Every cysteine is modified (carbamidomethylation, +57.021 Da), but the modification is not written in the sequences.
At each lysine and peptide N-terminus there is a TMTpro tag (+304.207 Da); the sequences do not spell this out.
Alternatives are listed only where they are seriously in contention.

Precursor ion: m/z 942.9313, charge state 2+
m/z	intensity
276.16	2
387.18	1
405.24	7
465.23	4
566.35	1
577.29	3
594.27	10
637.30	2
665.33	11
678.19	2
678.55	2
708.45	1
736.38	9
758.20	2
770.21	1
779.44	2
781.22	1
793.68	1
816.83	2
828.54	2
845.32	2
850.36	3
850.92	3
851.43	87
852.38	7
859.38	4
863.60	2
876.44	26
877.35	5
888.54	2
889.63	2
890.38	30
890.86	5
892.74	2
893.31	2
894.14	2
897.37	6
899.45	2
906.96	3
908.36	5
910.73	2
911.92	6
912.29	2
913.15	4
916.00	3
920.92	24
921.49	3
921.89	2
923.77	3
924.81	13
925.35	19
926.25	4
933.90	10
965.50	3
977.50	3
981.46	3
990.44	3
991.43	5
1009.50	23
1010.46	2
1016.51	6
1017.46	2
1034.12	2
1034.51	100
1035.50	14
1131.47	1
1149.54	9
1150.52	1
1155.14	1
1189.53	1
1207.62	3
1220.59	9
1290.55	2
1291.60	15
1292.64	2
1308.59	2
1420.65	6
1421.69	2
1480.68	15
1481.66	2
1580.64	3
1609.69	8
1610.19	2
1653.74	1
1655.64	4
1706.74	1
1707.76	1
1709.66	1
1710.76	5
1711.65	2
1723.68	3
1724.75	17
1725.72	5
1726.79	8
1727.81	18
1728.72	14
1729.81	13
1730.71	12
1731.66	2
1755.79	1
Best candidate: CEAADGTPTTGDETR 0.99
PTMs: only the fixed ones | Formula: C68[13C]7H122N20[15N]2O32S | Backbone bonds with an ion: 13 of 14 | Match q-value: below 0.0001 | Source protein: Nudix hydrolase family protein (KY5_4215c, A0A291QCP4) | Residues whose order the peaks leave open: G11-D12
Peak annotations: y2 276.16; y3 405.24; b1 465.23; a2 566.35; y5 577.29; b2 594.27; b3 665.33; b4 736.38; y7 779.44; b5 851.43; b5 M+1 852.38; y8-NH3 859.38; y8 876.44; y8 M+1 877.35; b6-H2O 890.38; b6 908.36; parent-H2O++ 933.90; y9 977.50; a7 981.46; b7-H2O 991.43; b7 1009.50; b7 M+1 1010.46; y10-H2O 1016.51; y10 1034.51; y10 M+1 1035.50; y11 1149.54; y11 M+1 1150.52; b9-H2O 1189.53; b9 1207.62; y12 1220.59; b10-H2O 1290.55; y13 1291.60; y13 M+1 1292.64; b10 1308.59; y14 1420.65; y14 M+1 1421.69; b12 1480.68; b12 M+1 1481.66; b13 1609.69; b14 1710.76; b14 M+1 1711.65

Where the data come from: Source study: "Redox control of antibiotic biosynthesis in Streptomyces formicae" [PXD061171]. Taxonomy: Streptomyces formicae. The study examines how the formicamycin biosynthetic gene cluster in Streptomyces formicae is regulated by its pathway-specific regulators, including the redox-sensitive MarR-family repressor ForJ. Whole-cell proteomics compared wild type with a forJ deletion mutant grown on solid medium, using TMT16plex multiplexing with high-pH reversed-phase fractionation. Sample conditions: material: whole-cell biomass; medium: SFM agar; time: 5 days growth. Enzyme: trypsin. The measurements used Orbitrap Eclipse as the mass spectrometer and CID for fragmentation. Fragment masses are of low resolution, good to about 0.5 m/z.